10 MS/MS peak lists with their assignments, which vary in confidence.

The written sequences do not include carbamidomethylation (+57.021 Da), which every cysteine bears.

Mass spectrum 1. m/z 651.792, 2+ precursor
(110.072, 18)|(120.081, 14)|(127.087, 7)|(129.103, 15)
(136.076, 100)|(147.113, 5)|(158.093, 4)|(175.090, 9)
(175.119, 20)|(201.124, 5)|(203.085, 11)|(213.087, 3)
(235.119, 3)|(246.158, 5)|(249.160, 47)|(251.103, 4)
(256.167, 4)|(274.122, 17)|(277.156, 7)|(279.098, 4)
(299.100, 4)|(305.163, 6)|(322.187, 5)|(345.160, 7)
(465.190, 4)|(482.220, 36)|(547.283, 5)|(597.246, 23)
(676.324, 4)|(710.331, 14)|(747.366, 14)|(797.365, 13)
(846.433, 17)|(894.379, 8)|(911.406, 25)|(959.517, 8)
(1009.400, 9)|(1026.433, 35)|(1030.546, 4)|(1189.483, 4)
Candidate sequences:
* LYDNSIDCFR (firm)
Calculated monoisotopic mass: 1301.5710 Da
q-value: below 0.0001
Peak labels:
175.119,y1
322.187,y2
482.220,y3
597.246,y4
710.331,y5
797.365,y6
911.406,y7
1026.433,y8
1189.483,y9
277.156,b2
158.093,y1-17
305.163,y2-17
465.190,y3-17
894.379,y7-17
1009.400,y8-17
249.160,a2
201.124,int(SI)
251.103,int(YD-28)
279.098,int(YD)
120.081,Imm-F
136.076,Imm-Y

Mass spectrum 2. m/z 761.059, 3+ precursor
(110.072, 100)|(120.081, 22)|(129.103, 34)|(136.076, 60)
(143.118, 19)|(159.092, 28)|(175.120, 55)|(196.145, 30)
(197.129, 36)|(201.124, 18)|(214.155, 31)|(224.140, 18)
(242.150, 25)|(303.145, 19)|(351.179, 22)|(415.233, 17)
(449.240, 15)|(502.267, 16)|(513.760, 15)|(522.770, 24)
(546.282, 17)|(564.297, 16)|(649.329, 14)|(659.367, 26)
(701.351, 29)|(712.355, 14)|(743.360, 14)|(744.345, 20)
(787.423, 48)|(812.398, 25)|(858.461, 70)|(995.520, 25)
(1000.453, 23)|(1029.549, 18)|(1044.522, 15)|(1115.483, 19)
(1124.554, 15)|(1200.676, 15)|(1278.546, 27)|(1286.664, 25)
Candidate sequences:
* RPYFHITELEHAQLANWR (firm)
Calculated monoisotopic mass: 2280.1552 Da
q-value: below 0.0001
Peak labels:
175.120,y1
546.282,y4
659.367,y5
787.423,y6
858.461,y7
995.520,y8
1124.554,y9
564.297,b4
701.351,b5
351.179,b5(2+)
1044.522,b8
522.770,b8(2+)
1286.664,b10
712.355,b11(2+)
449.240,b7-18(2+)
513.760,b8-18(2+)
214.155,int(QL-28)
242.150,int(QL)
110.072,Imm-H
120.081,Imm-F
136.076,Imm-Y
159.092,Imm-W

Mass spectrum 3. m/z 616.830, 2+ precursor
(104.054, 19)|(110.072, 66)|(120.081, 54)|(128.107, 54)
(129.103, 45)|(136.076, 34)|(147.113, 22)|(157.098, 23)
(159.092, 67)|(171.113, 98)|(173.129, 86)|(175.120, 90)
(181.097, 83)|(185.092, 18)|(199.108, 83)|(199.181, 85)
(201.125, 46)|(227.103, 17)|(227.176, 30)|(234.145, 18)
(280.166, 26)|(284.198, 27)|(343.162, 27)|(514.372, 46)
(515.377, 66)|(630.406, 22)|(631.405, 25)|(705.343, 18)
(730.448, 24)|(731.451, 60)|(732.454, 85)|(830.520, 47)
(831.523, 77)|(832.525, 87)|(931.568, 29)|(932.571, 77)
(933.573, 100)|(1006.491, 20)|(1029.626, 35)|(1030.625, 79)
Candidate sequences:
* LLGMINDIESK (good)
Calculated monoisotopic mass: 1231.6482 Da
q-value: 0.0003
Peak labels:
147.113,y1
234.145,y2
705.343,y6
1006.491,y9
227.176,b2
284.198,b3
129.103,y1-18
199.181,a2
104.054,Imm-M

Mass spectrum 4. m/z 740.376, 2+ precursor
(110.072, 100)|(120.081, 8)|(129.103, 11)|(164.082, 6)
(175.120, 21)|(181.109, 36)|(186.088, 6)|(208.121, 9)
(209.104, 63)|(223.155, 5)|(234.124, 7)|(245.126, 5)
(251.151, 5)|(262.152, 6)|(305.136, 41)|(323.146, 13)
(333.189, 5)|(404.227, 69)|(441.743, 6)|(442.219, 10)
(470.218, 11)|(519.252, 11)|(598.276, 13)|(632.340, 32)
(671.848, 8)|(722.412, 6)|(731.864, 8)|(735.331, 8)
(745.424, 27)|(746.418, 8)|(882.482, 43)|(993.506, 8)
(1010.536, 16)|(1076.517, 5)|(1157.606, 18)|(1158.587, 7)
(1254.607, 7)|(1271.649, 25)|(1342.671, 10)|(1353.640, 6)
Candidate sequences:
* HANFQHILDAASR (firm)
Calculated monoisotopic mass: 1478.7379 Da
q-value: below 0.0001
Peak labels:
175.120,y1
262.152,y2
333.189,y3
404.227,y4
519.252,y5
632.340,y6
745.424,y7
882.482,y8
441.743,y8(2+)
1010.536,y9
1157.606,y10
1271.649,y11
1342.671,y12
671.848,y12(2+)
209.104,b2
323.146,b3
470.218,b4
598.276,b5
735.331,b6
1076.517,b9
245.126,y2-17
993.506,y9-17
1254.607,y11-17
305.136,b3-18
181.109,a2
442.219,a4
731.864,p-17(2+)
186.088,int(AN)
223.155,int(HI-28)
251.151,int(HI)
110.072,Imm-H
120.081,Imm-F

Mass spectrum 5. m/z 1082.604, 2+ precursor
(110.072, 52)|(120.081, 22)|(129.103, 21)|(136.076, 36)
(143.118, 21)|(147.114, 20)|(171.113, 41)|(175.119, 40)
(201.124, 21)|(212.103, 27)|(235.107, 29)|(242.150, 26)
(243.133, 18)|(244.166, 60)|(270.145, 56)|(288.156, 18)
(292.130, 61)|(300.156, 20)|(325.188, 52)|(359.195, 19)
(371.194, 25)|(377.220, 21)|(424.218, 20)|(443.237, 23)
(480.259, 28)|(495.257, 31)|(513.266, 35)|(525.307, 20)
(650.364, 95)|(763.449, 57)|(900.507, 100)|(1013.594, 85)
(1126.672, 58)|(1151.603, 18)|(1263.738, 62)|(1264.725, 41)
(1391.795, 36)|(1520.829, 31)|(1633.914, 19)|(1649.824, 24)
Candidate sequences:
* STVATALEQHLLHIGLAAYR (good)
Calculated monoisotopic mass: 2163.1800 Da
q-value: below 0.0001
Peak labels:
175.119,y1
480.259,y4
650.364,y6
763.449,y7
900.507,y8
1013.594,y9
1126.672,y10
1263.738,y11
1391.795,y12
1520.829,y13
1633.914,y14
288.156,b3
359.195,b4
1151.603,b11
270.145,b3-18
513.266,b6-18
143.118,int(VA-28)
171.113,int(VA)
201.124,int(TV)
235.107,int(AY)
242.150,int(GLA)
243.133,int(LE)
371.194,int(LEQ)
110.072,Imm-H
136.076,Imm-Y

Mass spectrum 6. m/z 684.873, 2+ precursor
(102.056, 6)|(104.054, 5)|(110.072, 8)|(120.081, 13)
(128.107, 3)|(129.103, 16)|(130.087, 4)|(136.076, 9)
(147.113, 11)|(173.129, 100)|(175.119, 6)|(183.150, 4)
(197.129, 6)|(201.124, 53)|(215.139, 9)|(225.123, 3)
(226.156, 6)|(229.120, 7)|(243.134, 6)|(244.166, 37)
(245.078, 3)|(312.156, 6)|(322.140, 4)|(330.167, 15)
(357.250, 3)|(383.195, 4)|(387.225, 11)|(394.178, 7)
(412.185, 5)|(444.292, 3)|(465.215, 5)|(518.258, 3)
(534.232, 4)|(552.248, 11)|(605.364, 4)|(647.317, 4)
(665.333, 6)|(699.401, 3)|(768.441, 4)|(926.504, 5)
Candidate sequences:
* SLELSAYFTIPK (firm)
Calculated monoisotopic mass: 1367.7337 Da
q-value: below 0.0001
Peak labels:
147.113,y1
244.166,y2
357.250,y3
605.364,y5
926.504,y8
201.124,b2
330.167,b3
129.103,y1-18
130.087,y1-17
226.156,y2-18
312.156,b3-18
173.129,a2
197.129,int(TI-18)
215.139,int(TI)
225.123,int(LE-18)
243.134,int(LE)
322.140,int(SAY)
394.178,int(YFT-18)
412.185,int(YFT)
102.056,Imm-E
120.081,Imm-F
136.076,Imm-Y

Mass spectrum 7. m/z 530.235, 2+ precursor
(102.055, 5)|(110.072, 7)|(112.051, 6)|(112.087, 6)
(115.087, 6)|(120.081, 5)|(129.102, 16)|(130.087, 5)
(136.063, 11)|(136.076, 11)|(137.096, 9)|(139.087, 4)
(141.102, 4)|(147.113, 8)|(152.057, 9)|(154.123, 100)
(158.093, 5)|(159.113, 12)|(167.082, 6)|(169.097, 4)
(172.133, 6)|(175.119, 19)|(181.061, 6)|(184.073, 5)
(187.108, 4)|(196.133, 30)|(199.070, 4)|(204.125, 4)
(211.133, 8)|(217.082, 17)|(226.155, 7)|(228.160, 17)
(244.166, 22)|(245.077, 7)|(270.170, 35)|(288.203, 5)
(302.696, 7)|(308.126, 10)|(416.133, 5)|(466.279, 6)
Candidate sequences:
* DETSYGYPK (good)
Calculated monoisotopic mass: 1058.4557 Da
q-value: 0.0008
Peak labels:
147.113,y1
244.166,y2
245.077,b2
129.102,y1-18
130.087,y1-17
226.155,y2-18
217.082,a2
102.055,Imm-E
136.076,Imm-Y

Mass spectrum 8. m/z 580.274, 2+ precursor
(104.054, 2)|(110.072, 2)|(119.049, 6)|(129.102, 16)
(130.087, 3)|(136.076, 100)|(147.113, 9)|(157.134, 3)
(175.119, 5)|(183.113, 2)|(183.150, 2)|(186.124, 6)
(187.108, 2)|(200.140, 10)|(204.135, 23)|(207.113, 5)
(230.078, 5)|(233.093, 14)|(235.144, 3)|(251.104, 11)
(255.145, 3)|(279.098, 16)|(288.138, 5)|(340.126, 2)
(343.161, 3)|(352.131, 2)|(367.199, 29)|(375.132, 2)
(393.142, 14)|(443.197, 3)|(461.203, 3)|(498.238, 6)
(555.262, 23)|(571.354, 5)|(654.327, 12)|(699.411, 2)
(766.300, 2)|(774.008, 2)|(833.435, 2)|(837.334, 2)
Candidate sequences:
* YDNLVGMYGK (firm)
Calculated monoisotopic mass: 1158.5379 Da
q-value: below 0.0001
Peak labels:
147.113,y1
204.135,y2
367.199,y3
498.238,y4
555.262,y5
654.327,y6
279.098,b2
393.142,b3
129.102,y1-18
130.087,y1-17
186.124,y2-18
187.108,y2-17
375.132,b3-18
251.104,a2
230.078,int(DN)
288.138,int(VGM)
343.161,int(DNL)
352.131,int(GMY)
104.054,Imm-M
136.076,Imm-Y

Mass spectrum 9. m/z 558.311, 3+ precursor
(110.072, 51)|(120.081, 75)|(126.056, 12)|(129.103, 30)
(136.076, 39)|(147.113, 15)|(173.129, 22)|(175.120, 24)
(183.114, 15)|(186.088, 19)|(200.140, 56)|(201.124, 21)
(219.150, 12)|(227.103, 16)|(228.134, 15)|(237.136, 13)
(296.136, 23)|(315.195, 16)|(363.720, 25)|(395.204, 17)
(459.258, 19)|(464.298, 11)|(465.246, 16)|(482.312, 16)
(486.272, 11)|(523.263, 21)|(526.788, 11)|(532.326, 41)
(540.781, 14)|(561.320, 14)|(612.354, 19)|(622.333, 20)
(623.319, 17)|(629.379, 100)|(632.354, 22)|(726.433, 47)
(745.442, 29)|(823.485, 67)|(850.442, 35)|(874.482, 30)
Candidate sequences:
* NLSAHVLDPPPPLRF (firm)
Calculated monoisotopic mass: 1671.9097 Da
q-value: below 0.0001
Peak labels:
532.326,y4
629.379,y5
315.195,y5(2+)
726.433,y6
363.720,y6(2+)
823.485,y7
228.134,b2
523.263,b5
622.333,b6
850.442,b8
612.354,y5-17
465.246,b9-18(2+)
200.140,a2
173.129,int(LS-28)
183.114,int(LS-18)
201.124,int(LS)
237.136,int(HV)
296.136,int(SAH)
395.204,int(SAHV)
464.298,int(PPLR)
110.072,Imm-H
120.081,Imm-F

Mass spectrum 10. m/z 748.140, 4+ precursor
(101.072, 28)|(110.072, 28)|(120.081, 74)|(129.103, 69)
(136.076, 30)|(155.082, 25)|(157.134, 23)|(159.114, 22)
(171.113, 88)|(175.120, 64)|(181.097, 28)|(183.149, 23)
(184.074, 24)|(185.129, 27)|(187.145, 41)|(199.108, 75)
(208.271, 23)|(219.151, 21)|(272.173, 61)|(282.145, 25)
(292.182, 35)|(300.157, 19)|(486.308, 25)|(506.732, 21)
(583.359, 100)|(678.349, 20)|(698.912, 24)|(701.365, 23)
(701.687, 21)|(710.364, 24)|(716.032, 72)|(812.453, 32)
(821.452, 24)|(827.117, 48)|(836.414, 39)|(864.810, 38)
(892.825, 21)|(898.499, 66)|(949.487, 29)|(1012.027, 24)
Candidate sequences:
* TPTIS(+79.97)LTRPTETSRPVTATSQTPPLTR (speculative)
* TPTISLTRPT(+79.97)ETSRPVTATSQTPPLTR (speculative)
* TPTISLTRPTETS(+79.97)RPVTATSQTPPLTR (speculative)
* TPTISLTRPTETSRPVTATS(+79.97)QTPPLTR (speculative)
The doubt is over which residue is modified.
Peak labels for the leading candidate:
175.120,y1
486.308,y4
583.359,y5
292.182,y5(2+)
812.453,y7
199.108,b2
300.157,b3
1012.027,y19-17(2+)
181.097,b2-18
282.145,b3-18
171.113,a2
101.072,Imm-Q

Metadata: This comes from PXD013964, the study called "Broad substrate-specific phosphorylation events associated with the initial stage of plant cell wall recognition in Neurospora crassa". The biological source of the sample is Neurospora crassa. The proteins were cleaved with trypsin. Recorded on Q Exactive.